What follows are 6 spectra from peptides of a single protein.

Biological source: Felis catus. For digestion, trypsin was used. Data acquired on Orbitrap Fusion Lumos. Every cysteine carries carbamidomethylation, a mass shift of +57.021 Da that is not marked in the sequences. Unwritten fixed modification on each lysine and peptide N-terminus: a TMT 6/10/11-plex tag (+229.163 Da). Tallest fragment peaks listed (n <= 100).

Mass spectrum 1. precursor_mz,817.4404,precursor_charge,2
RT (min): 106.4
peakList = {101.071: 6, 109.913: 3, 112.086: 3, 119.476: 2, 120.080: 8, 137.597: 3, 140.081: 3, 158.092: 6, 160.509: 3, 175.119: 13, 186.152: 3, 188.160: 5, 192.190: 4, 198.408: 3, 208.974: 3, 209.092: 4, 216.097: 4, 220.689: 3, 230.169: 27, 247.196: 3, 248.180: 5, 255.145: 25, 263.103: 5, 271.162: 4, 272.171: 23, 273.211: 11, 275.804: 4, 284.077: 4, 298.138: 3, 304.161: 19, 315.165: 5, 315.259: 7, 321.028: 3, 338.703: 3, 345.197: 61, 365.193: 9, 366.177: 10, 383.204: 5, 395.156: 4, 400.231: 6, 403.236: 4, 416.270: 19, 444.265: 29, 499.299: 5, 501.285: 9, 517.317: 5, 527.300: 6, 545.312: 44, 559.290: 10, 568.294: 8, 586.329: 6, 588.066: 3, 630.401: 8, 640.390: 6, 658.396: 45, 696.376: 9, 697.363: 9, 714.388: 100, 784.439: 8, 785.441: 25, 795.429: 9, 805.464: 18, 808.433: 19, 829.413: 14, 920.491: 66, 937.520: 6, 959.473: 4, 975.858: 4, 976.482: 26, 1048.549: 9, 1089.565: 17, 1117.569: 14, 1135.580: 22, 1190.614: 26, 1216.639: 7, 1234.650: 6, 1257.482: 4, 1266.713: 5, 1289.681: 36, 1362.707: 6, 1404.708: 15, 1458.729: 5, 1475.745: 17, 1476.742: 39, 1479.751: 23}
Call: DVTIFDQSVQPR 99%
Peak identities:
* 101.071 = imm Q
* 112.086 = imm R-NH3
* 120.080 = imm F
* 158.092 = y1-NH3
* 175.119 = y1
* 216.097 = internal QS
* 230.169 = intact tag
* 255.145 = y2-NH3
* 263.103 = internal FD
* 272.171 = y2
* 315.165 = internal QSV
* 345.197 = b1
* 383.204 = y3-NH3
* 400.231 = y3
* 416.270 = a2
* 444.265 = b2
* 499.299 = y4
* 517.317 = a3
* 527.300 = b3-H2O
* 545.312 = b3
* 586.329 = y5
* 630.401 = a4
* 640.390 = b4-H2O
* 658.396 = b4
* 696.376 = y6-H2O
* 697.363 = y6-NH3
* 714.388 = y6
* 805.464 = b5
* 808.433 = precursor-H2O 2+
* 829.413 = y7
* 920.491 = b6
* 976.482 = y8
* 1048.549 = b7
* 1089.565 = y9
* 1117.569 = b8-H2O
* 1135.580 = b8
* 1190.614 = y10
* 1216.639 = b9-H2O
* 1234.650 = b9
* 1289.681 = y11
* 1362.707 = b10

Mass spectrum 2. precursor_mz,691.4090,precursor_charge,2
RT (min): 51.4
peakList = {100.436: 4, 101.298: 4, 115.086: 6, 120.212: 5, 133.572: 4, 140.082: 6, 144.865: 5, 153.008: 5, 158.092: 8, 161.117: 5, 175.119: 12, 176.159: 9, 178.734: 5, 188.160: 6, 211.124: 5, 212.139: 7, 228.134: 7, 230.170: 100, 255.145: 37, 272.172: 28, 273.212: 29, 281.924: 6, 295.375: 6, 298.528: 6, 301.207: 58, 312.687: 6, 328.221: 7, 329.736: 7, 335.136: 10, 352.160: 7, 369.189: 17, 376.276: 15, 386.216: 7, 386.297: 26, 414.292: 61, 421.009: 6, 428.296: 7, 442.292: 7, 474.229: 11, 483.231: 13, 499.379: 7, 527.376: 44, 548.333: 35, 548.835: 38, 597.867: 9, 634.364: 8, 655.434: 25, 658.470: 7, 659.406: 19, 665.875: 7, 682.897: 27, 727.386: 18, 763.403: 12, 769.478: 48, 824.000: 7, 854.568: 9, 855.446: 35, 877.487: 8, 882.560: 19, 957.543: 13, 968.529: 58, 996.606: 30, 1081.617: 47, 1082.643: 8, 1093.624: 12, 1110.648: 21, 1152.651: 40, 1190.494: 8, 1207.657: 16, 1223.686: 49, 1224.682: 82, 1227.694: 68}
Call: AIIQNLNNPR 99%
Peak identities:
* 158.092 = y1-NH3
* 175.119 = y1
* 228.134 = internal NL
* 230.170 = intact tag
* 255.145 = y2-NH3
* 272.172 = y2
* 273.212 = a1
* 301.207 = b1
* 369.189 = y3-NH3
* 386.216 = y3
* 386.297 = a2
* 414.292 = b2
* 483.231 = y4-NH3
* 499.379 = a3
* 527.376 = b3
* 655.434 = b4
* 682.897 = precursor-NH3 2+
* 727.386 = y6
* 769.478 = b5
* 854.568 = a6
* 855.446 = y7
* 882.560 = b6
* 968.529 = y8
* 996.606 = b7
* 1081.617 = y9
* 1093.624 = b8-NH3
* 1110.648 = b8

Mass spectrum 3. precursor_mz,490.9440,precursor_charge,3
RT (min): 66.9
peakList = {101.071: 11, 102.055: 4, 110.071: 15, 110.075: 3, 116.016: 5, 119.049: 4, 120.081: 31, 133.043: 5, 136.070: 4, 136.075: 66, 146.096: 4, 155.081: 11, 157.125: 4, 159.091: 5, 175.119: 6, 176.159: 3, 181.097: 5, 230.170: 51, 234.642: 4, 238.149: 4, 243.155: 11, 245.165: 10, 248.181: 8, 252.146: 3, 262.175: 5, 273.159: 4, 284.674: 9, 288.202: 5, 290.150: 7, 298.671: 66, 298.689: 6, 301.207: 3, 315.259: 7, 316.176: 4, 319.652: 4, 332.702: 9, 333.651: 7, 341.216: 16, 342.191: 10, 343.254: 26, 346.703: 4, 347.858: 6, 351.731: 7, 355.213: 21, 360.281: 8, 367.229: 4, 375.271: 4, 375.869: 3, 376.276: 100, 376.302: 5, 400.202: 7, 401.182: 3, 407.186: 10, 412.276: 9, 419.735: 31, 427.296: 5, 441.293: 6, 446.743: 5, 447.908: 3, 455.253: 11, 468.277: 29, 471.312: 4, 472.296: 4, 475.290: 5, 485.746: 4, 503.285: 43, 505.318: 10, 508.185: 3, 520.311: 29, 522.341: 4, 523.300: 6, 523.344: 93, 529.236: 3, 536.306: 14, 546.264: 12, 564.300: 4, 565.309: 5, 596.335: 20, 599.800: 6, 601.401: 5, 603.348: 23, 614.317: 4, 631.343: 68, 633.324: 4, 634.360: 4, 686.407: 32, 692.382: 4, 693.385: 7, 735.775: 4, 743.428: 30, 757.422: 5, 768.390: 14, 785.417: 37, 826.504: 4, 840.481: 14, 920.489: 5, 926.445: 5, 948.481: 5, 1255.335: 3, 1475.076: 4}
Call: ICQPGYFK 99%
Peak identities:
* 101.071 = imm Q
* 120.081 = imm F
* 133.043 = imm C(cam)
* 136.075 = imm Y
* 155.081 = internal PG
* 230.170 = intact tag
* 262.175 = y2 2+
* 315.259 = a1
* 343.254 = b1
* 376.276 = y1
* 475.290 = a2
* 503.285 = b2
* 523.344 = y2
* 603.348 = a3
* 614.317 = b3-NH3
* 631.343 = b3
* 686.407 = y3
* 743.428 = y4
* 757.422 = a5
* 768.390 = b5-NH3
* 785.417 = b5
* 840.481 = y5
* 920.489 = a6
* 948.481 = b6

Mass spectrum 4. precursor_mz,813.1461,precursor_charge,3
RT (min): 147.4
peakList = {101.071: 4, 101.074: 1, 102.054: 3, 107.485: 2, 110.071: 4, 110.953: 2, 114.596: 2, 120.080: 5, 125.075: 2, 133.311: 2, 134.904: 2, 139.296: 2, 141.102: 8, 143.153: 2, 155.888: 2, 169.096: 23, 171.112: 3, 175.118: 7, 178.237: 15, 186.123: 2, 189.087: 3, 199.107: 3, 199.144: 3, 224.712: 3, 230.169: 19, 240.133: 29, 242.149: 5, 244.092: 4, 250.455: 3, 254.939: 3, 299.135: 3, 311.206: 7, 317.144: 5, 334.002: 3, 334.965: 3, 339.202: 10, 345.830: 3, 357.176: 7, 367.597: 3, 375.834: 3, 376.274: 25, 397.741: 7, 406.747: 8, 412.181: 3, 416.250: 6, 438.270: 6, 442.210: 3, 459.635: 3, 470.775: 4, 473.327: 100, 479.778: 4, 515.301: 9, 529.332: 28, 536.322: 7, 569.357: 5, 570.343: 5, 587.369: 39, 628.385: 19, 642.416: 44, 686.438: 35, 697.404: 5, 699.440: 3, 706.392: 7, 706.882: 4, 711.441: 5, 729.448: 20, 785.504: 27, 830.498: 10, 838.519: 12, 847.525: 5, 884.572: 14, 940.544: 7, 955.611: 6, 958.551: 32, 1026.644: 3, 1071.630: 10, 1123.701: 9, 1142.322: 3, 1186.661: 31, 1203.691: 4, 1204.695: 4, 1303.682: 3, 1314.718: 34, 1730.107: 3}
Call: WLISTQLDQPAAVVVNPK 99%
Peak identities:
* 101.071 = imm Q
* 141.102 = internal PA-CO
* 169.096 = internal PA
* 171.112 = internal AV
* 189.087 = internal ST
* 199.144 = internal VV
* 230.169 = intact tag
* 240.133 = internal PAA
* 242.149 = internal QL
* 244.092 = internal DQ
* 299.135 = internal STQ-H2O
* 317.144 = internal STQ
* 339.202 = internal PAAV
* 357.176 = internal QLD
* 376.274 = y1
* 412.181 = internal DQPA
* 416.250 = b1
* 438.270 = internal PAAVV
* 473.327 = y2
* 529.332 = b2
* 569.357 = y3-H2O
* 570.343 = y3-NH3
* 587.369 = y3
* 642.416 = b3
* 686.438 = y4
* 711.441 = b4-H2O
* 729.448 = b4
* 785.504 = y5
* 830.498 = b5
* 884.572 = y6
* 940.544 = b6-H2O
* 955.611 = y7
* 958.551 = b6
* 1026.644 = y8
* 1071.630 = b7
* 1123.701 = y9
* 1186.661 = b8
* 1314.718 = b9

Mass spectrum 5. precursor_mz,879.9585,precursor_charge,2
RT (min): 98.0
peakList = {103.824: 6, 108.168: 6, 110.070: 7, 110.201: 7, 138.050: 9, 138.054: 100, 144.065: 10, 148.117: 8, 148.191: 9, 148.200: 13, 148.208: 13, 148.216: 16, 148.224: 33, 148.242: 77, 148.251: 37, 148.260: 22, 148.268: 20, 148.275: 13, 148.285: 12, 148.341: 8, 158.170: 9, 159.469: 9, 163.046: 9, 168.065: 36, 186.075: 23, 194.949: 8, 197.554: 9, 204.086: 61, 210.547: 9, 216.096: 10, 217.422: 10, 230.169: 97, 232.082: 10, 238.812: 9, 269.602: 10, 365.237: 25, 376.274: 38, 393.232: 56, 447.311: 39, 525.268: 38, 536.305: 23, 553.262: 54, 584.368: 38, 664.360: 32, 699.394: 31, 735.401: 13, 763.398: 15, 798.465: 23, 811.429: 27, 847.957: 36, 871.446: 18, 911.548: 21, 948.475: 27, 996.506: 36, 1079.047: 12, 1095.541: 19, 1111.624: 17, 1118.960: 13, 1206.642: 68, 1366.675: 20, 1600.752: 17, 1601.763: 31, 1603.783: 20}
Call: YCPLGQFQCK 99%
Peak identities:
* 230.169 = intact tag
* 365.237 = a1
* 376.274 = y1
* 393.232 = b1
* 525.268 = a2
* 536.305 = y2
* 553.262 = b2
* 664.360 = y3
* 735.401 = a4
* 763.398 = b4
* 811.429 = y4
* 871.446 = precursor-NH3 2+
* 948.475 = b6
* 996.506 = y6
* 1095.541 = b7
* 1206.642 = y8
* 1366.675 = y9

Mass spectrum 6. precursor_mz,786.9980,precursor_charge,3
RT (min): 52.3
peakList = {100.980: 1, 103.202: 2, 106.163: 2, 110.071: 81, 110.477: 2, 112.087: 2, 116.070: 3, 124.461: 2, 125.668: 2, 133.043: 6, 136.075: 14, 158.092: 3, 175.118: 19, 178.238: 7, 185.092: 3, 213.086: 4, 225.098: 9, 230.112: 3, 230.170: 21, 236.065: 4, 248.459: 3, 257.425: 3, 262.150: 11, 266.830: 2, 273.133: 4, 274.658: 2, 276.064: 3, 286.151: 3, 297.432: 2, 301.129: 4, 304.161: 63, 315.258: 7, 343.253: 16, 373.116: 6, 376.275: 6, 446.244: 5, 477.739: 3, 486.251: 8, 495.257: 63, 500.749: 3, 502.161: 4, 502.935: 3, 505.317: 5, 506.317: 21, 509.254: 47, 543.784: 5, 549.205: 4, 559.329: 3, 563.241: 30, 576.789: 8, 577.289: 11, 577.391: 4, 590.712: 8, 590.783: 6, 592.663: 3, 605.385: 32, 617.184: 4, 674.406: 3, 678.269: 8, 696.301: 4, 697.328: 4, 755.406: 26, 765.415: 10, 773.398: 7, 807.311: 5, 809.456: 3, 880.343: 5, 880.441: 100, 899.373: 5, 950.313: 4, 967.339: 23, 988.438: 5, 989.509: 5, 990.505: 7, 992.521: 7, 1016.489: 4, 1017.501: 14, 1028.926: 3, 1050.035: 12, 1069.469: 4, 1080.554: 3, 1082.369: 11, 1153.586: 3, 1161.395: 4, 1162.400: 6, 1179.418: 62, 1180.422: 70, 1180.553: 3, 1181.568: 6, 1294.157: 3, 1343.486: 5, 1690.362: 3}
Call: IYVCDHYPDCEDGSDER 99%
Peak identities:
* 110.071 = imm H
* 112.087 = imm R-NH3
* 133.043 = imm C(cam)
* 136.075 = imm Y
* 158.092 = y1-NH3
* 175.118 = y1
* 185.092 = internal PD-CO
* 213.086 = internal PD
* 230.170 = intact tag
* 273.133 = internal HY-CO
* 276.064 = internal CD
* 286.151 = y2-H2O
* 301.129 = internal HY
* 304.161 = y2
* 315.258 = a1
* 343.253 = b1
* 373.116 = internal PDC
* 502.161 = internal PDCE
* 506.317 = b2
* 509.254 = b6 2+
* 563.241 = y5
* 577.391 = a3
* 590.783 = b7 2+
* 605.385 = b3
* 617.184 = internal PDCED
* 678.269 = y6
* 765.415 = b4
* 807.311 = y7
* 880.441 = b5
* 950.313 = y8-NH3
* 967.339 = y8
* 989.509 = a6
* 1017.501 = b6
* 1082.369 = y9
* 1162.400 = y10-NH3
* 1179.418 = y10
* 1180.422 = y10 isotope
* 1180.553 = b7

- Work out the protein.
  EGF-like domain-containing protein (LRP2, A0ABI8A380).